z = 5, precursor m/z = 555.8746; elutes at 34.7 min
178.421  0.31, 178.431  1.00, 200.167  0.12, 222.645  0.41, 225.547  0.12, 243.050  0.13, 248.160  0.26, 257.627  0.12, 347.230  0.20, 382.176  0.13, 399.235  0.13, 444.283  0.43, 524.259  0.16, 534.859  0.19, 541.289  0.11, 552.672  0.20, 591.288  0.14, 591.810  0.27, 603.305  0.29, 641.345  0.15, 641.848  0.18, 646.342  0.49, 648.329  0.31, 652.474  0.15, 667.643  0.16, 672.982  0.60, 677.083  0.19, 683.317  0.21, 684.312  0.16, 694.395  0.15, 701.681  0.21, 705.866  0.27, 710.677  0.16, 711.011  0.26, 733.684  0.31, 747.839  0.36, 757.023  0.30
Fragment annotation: 222.645: y4 2+, 248.160: y2, 347.230: y3, 444.283: y4, 524.259: y14 3+, 541.289: y10 2+, 591.810: y11 2+, 603.305: b10 2+, 641.345: y12 2+, 641.848: y12 2+ isotope, 646.342: y6, 672.982: b17 3+, 683.317: b11 2+, 705.866: y13 2+, 710.677: b18 3+, 711.011: b18 3+ isotope, 747.839: b12 2+
Match: ADYEKHKVYAC[+57.0215]EVTHQGLS[+27.9949]SPVTK
Confidence: speculative
Lower-ranked matches: ADYEKHKVYAC[+57.0215]EVTHQGLSS[+27.9949]PVTK (speculative)
These differ only in where the modification sits.
Precursor neutral mass: 2774.337 Da

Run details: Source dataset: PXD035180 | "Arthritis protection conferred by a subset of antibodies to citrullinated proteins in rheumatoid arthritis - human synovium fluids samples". organism=Homo sapiens. The sample: material: synovial fluid, immunoprecipitated; clinical group: rheumatoid arthritis. Proteolytic enzyme: trypsin. MS/MS on Orbitrap Fusion Lumos, fragmentation by HCD.